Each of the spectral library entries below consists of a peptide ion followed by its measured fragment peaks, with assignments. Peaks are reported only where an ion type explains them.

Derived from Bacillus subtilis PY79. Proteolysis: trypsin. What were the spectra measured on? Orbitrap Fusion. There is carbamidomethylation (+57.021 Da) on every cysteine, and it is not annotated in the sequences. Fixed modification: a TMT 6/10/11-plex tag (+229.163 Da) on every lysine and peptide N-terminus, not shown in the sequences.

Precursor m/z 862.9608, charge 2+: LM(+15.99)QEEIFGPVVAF
102.055 54 imm E
120.081 409 imm F
166.086 82 y1
230.170 275 intact tag
237.124 39 y2
254.150 114 int. GPV
296.198 52 int. PVV
315.260 51 a1
343.255 133 b1
426.292 34 b2-CH4SO
490.291 131 b2
554.350 54 b3-CH4SO
618.350 109 b3
683.395 169 b4-CH4SO
747.393 310 b4
812.438 450 b5-CH4SO
848.440 119 a5
858.420 41 b5-H2O
876.437 999 b5
925.521 281 b6-CH4SO
961.524 101 a6
971.506 83 b6-H2O
989.520 527 b6
1072.590 178 b7-CH4SO
1118.577 35 b7-H2O
1129.612 271 b8-CH4SO
1136.589 236 b7
1193.610 489 b8
Match confidence: confident

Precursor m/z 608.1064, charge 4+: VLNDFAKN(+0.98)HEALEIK
110.072 167 imm H
120.081 310 imm F
230.171 542 intact tag
301.245 55 a1
329.240 145 b1
376.277 716 y1
442.324 112 b2
473.294 80 int. KN(+0.98)
489.362 478 y2
544.331 95 int. AKN(+0.98)
556.367 120 b3
600.395 96 y3-H2O
618.405 462 y3
671.395 800 b4
691.401 62 int. DFAK
731.490 320 y4
800.451 96 b5-H2O
802.527 308 y5
818.464 154 b5
889.502 91 b6
931.569 130 y6
1218.766 151 a7
1246.761 771 b7
1361.787 999 b8
1470.852 585 a9
1480.837 228 b9-H2O
1498.847 954 b9
1599.895 156 a10
1609.885 193 b10-H2O
1627.891 563 b10
1680.917 98 b11-H2O
1698.933 334 b11
Match confidence: fairly confident
Alternative assignments: VLNDFAKNHEALEIK at M+1 - doubtful